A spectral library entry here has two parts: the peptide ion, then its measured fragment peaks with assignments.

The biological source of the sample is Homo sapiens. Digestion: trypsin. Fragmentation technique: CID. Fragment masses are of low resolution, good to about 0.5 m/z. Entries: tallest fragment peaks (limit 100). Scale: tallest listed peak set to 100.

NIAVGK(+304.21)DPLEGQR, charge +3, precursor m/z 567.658
979.42: 9%, 978.55: 8%, 977.46: 9%, 974.49: 9%, 913.48: 6%,
912.49: 17%, 822.42: 12%, 814.43: 33% <y7>, 806.46: 7%, 805.88: 26%,
805.35: 41%, 804.86: 6%, 789.48: 16%, 775.43: 10%, 774.49: 6%,
773.41: 7%, 772.32: 6%, 738.59: 6%, 737.89: 76%, 737.37: 100% <y11^2>,
724.34: 24%, 723.79: 26%, 723.35: 6%, 704.96: 26%, 704.46: 25%,
704.08: 15%, 703.73: 10%, 703.34: 9%, 703.00: 8%, 702.43: 40%,
701.85: 58% <y10^2>, 700.33: 13% <y6 iso1>, 699.30: 49% <y6>, 671.26: 9%, 660.61: 12%,
659.86: 7%, 659.30: 25%, 652.92: 57%, 652.34: 91% <y9^2>, 631.49: 12%,
624.30: 8%, 623.23: 10%, 609.24: 6%, 608.55: 10%, 608.18: 7%,
605.34: 9%, 589.59: 23%, 589.17: 21%, 580.10: 8%, 561.26: 21%,
560.28: 69%, 559.89: 9%, 559.28: 31%, 558.78: 36%, 558.28: 28%,
555.81: 11%, 552.17: 7%, 551.18: 9%, 550.38: 9%, 549.80: 7%,
549.34: 12%, 548.27: 7%, 546.54: 40%, 545.81: 9%, 538.18: 10%,
537.31: 77%, 533.39: 8%, 532.89: 8%, 531.36: 6%, 525.83: 6%,
517.81: 10%, 517.30: 15%, 508.30: 7%, 504.27: 6%, 503.31: 31%,
502.36: 7%, 501.84: 34% <b7^2>, 492.10: 86% <y11^3>, 491.25: 11%, 483.29: 6%,
468.52: 9%, 468.15: 12%, 459.26: 10%, 456.68: 11%, 451.32: 21%,
446.16: 6%, 444.79: 6%, 444.25: 17% <b6^2>, 440.18: 6%, 435.67: 11%,
420.28: 8%, 398.19: 18% <b4>, 395.79: 8%, 395.27: 34%, 388.23: 12%,
383.18: 8%, 350.19: 9% <y6^2>, 299.22: 39% <b3>, 228.13: 27% <b2>, 200.19: 21% <a2>
Chance of being right: 99%

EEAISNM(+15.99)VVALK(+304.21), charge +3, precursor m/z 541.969
1062.50: 4%, 1061.57: 12%, 1060.47: 13% <b10>, 990.42: 3%, 989.44: 3% <b9>,
891.33: 2% <b8 iso1>, 890.38: 4% <b8>, 734.40: 4% <y4>, 732.33: 3%, 731.34: 3%,
712.33: 4%, 693.46: 4%, 674.86: 3%, 665.25: 2%, 664.94: 6%,
664.60: 19%, 664.23: 17%, 658.66: 3%, 636.41: 9% <y3 iso1>, 635.39: 24% <y3>,
626.98: 11%, 626.51: 9%, 626.18: 2%, 624.76: 3%, 624.27: 5%,
618.30: 3%, 591.82: 5%, 591.25: 5%, 588.40: 17%, 587.76: 40% <b11^2>,
587.23: 36%, 582.69: 5%, 582.30: 2%, 580.24: 4%, 579.35: 5%,
578.72: 5%, 578.26: 8%, 565.36: 8% <y2 iso1>, 564.39: 25% <y2>, 536.23: 4%,
533.79: 8%, 533.25: 17%, 532.88: 5%, 531.69: 10%, 531.21: 23%,
530.71: 27% <b10^2>, 530.19: 10% <b5>, 529.84: 3%, 526.26: 3%, 525.16: 8%,
524.28: 38%, 523.77: 3%, 523.14: 2%, 522.27: 8%, 521.69: 5%,
521.21: 2%, 520.84: 3%, 519.25: 2%, 509.20: 3%, 507.13: 3%,
506.25: 6%, 498.64: 3%, 498.31: 5%, 496.21: 7%, 495.70: 16%,
495.19: 24% <b9^2>, 491.13: 2%, 488.67: 2%, 486.64: 3%, 486.06: 5%,
483.82: 6%, 482.22: 4%, 481.36: 6%, 472.11: 3%, 453.28: 3%,
452.32: 22% <y1 iso1>, 451.34: 100% <y1>, 450.64: 2%, 450.18: 7%, 446.18: 5%,
445.68: 4%, 445.25: 3%, 444.11: 3%, 443.17: 5% <b4>, 426.13: 3% <b4-H2O iso1>,
425.16: 8% <b4-H2O>, 416.57: 4%, 397.20: 3%, 388.24: 3%, 370.11: 2%,
368.21: 3%, 367.69: 6%, 364.22: 3%, 352.22: 3%, 349.21: 3%,
323.15: 3%, 318.23: 3%, 283.20: 3%, 282.71: 10% <y2^2>, 175.09: 2%
Chance of being right: 99%